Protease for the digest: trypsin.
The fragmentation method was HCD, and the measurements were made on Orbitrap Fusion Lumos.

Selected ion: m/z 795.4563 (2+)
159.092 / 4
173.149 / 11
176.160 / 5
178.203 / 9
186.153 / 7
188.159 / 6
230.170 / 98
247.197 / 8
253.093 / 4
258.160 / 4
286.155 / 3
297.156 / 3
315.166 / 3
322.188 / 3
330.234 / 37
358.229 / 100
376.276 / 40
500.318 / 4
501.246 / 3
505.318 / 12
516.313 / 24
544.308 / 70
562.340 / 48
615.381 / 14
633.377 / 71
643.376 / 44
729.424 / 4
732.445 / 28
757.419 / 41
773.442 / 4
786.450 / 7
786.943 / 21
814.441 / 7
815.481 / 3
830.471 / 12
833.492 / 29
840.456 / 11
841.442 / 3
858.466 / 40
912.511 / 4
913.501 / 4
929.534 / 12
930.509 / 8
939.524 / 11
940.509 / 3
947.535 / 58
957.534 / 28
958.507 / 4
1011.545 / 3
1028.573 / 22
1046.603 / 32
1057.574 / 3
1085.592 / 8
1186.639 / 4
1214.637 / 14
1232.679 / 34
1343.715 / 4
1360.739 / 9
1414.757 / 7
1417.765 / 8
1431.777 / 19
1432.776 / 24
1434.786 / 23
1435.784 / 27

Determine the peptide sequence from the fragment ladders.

The precursor at m/z 795.4563, charge 2+, has a neutral mass of 1588.898 Da.

The y ladder begins at 19.018 (water plus a proton) and is read from the C-terminus:
y1 376.276: +357.258 = K(+229.16)
y2 505.318: +129.042 = E
y3 562.340: +57.022 = G
y4 633.377: +71.037 = A
y5 732.445: +99.068 = V
y6 833.492: +101.047 = T
y7 947.535: +114.043 = N
y8 1046.603: +99.068 = V
y9 1232.679: +186.076 = W
Gap between the last y ion and the whole peptide (MH+): 357.23 = Q with the terminal +229.16

The b series is read from the N-terminus and starts from a proton (1.007):
b1 358.229: +357.222 = Q with the terminal +229.16
b2 544.308: +186.079 = W
b3 643.376: +99.068 = V
b4 757.419: +114.043 = N
b5 858.466: +101.047 = T
b6 957.534: +99.068 = V
b7 1028.573: +71.039 = A
b8 1085.592: +57.019 = G
b9 1214.637: +129.045 = E
Whole peptide (MH+, less water) minus the last b ion: 357.26 = K(+229.16)

Peptide matched to the spectrum: [+229.1629]-QWVNTVAGEK[+229.1629], computed mass 1588.898 Da.

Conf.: secure
Annotated peaks:
* 358.229 = b1
* 230.170 = whole tag
* 633.377 = y4
* 544.308 = b2
* 947.535 = y7
* 562.340 = y3
* 643.376 = b3
* 757.419 = b4
* 858.466 = b5
* 376.276 = y1
* 330.234 = a1
* 1232.679 = y9
* 1046.603 = y8
* 833.492 = y6
* 732.445 = y5
* 957.534 = b6
* 516.313 = a2
* 1028.573 = b7
* 786.943 = prec-NH3^2+
* 615.381 = a3
* 1214.637 = b9
* 830.471 = a5
* 505.318 = y2
* 929.534 = a6
* 840.456 = b5-H2O
* 939.524 = b6-H2O
* 930.509 = y7-NH3
* 1085.592 = b8
* 786.450 = prec-H2O^2+
* 1186.639 = a9
* 159.092 = imm(W)
* 729.424 = a4
* 258.160 = int(WV-CO)
* 1011.545 = b7-NH3
* 286.155 = int(WV)
* 297.156 = int(VNT-H2O)
* 940.509 = b6-NH3
* 315.166 = int(VNT)
* 841.442 = b5-NH3
* 815.481 = y6-H2O
* 501.246 = int(WVNT)